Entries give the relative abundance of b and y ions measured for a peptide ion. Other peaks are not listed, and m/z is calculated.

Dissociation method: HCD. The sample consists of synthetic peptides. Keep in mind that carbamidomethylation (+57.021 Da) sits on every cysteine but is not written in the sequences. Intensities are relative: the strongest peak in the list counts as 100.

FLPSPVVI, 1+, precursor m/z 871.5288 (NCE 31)
231.170 : 28 y2;
261.160 : 20 b2;
358.213 : 6 b3;
427.292 : 100 y4;
445.245 : 5 b4;
514.324 : 11 y5;
611.376 : 73 y6;
641.366 : 7 b6;
724.460 : 4 y7;
740.434 : 10 b7

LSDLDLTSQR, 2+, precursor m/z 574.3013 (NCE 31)
175.119 : 18 y1;
201.123 : 46 b2;
303.178 : 4 y2;
316.150 : 57 b3;
390.210 : 25 y3;
416.730 : 1 y7^2;
429.234 : 5 b4;
474.243 : 3 y8^2;
491.257 : 53 y4;
544.261 : 14 b5;
604.341 : 57 y5;
657.345 : 1 b6;
719.368 : 100 y6;
758.393 : 1 b7;
832.452 : 39 y7;
947.479 : 80 y8;
1034.511 : 94 y9

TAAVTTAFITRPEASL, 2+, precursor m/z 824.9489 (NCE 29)
132.102 : 2 y1;
173.092 : 40 b2;
219.134 : 5 y2;
244.129 : 100 b3;
290.171 : 2 y3;
343.198 : 24 b4;
444.245 : 10 b5;
516.266 : 26 y5;
545.293 : 4 b6;
616.330 : 5 b7;
672.367 : 20 y6;
759.402 : 1 b15^2;
763.398 : 3 b8;
773.415 : 37 y7;
774.425 : 7 y15^2;
886.499 : 31 y8;
1033.568 : 58 y9;
1104.605 : 34 y10;
1133.631 : 20 b11;
1205.652 : 34 y11;
1306.700 : 59 y12;
1359.727 : 2 b13;
1405.769 : 8 y13;
1430.764 : 1 b14;
1476.806 : 4 y14

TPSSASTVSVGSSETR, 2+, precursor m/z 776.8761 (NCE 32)
175.119 : 5 y1;
199.108 : 29 b2;
276.167 : 17 y2;
286.140 : 12 b3;
373.172 : 12 b4;
405.209 : 2 y3;
444.209 : 12 b5;
492.241 : 5 y4;
531.241 : 6 b6;
579.273 : 9 y5;
632.289 : 3 b7;
636.295 : 50 y6;
726.352 : 29 y15^2;
731.357 : 5 b8;
735.363 : 23 y7;
818.389 : 2 b9;
822.395 : 100 y8;
917.457 : 2 b10;
921.464 : 43 y9;
1022.511 : 48 y10;
1109.543 : 84 y11;
1180.580 : 39 y12;
1267.612 : 32 y13;
1354.645 : 37 y14;
1451.697 : 2 y15

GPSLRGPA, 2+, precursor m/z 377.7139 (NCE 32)
155.081 : 16 b2;
187.108 : 6 y2;
242.114 : 3 b3;
244.129 : 6 y3;
349.203 : 10 y7^2;
400.230 : 12 y4;
511.299 : 3 b5;
513.314 : 20 y5;
568.320 : 4 b6;
600.346 : 100 y6

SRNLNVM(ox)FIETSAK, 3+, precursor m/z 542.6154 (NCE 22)
147.113 : 3 y1;
218.150 : 2 y2;
244.140 : 2 b2;
293.159 : 14 b5^2;
305.182 : 4 y3;
324.682 : 7 y6^2;
342.693 : 30 b6^2;
358.183 : 3 b3;
398.216 : 15 y7^2;
406.230 : 11 y4;
416.211 : 56 b7^2;
471.267 : 7 b4;
471.734 : 42 y8^2;
489.745 : 21 b8^2;
535.272 : 62 y5;
546.287 : 7 b9^2;
578.289 : 3 y10^2;
610.808 : 2 b10^2;
648.356 : 52 y6;
661.332 : 1 b11^2;
684.379 : 53 b6;
795.425 : 100 y7;
831.414 : 20 b7;
942.460 : 31 y8;
978.483 : 9 b8;
1041.529 : 3 y9